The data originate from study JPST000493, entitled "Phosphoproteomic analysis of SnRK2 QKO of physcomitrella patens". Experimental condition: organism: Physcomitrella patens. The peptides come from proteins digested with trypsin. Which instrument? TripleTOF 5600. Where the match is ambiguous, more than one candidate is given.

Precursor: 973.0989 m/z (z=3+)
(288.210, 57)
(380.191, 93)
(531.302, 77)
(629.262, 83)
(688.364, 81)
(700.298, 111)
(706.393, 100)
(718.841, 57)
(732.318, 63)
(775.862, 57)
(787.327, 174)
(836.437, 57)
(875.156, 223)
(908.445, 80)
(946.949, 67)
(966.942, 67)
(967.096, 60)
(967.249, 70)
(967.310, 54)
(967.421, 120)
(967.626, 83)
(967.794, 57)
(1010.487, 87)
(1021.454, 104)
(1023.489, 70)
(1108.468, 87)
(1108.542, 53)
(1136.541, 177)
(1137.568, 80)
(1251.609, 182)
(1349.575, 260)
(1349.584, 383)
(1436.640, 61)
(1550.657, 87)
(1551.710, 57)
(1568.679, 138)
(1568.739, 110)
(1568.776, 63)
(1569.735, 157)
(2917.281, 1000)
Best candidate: EHLLNVSDDLSGSSNPGSSSFSASSS[Phospho]LR
Confidence in the match: 35%
Runners-up: EHLLNVSDDLSGSSNPGSSSFSASS[Phospho]SLR (prob. 30%); EHLLNVSDDLSGSSNPGSSSFSAS[Phospho]SSLR (prob. 30%)
Neutral mass: 2916.275 Da
Matched peaks (first sequence):
(288.210, 57) [none]
(380.191, 93) [b3]
(531.302, 77) [none]
(629.262, 83) [y5]
(688.364, 81) [none]
(700.298, 111) [y6]
(706.393, 100) [b6]
(718.841, 57) [b14-H2O²⁺]
(732.318, 63) [y14²⁺]
(775.862, 57) [b15-H2O²⁺]
(787.327, 174) [y7]
(836.437, 57) [y8-H3PO4]
(875.156, 223) [none]
(908.445, 80) [b8]
(946.949, 67) [none]
(966.942, 67) [none]
(967.096, 60) [precursor-H2O³⁺]
(967.249, 70) [none]
(967.310, 54) [none]
(967.421, 120) [precursor-NH3³⁺]
(967.626, 83) [none]
(967.794, 57) [none]
(1010.487, 87) [y10-H3PO4]
(1021.454, 104) [y9]
(1023.489, 70) [b9]
(1108.468, 87) [y10]
(1108.542, 53) [none]
(1136.541, 177) [b10]
(1137.568, 80) [none]
(1251.609, 182) [y13-H3PO4]
(1349.575, 260) [y13]
(1349.584, 383) [none]
(1436.640, 61) [b14-H2O]
(1550.657, 87) [y15]
(1551.710, 57) [b15-NH3]
(1568.679, 138) [none]
(1568.739, 110) [b15]
(1568.776, 63) [none]
(1569.735, 157) [b15 iso1]
(2917.281, 1000) [precursor]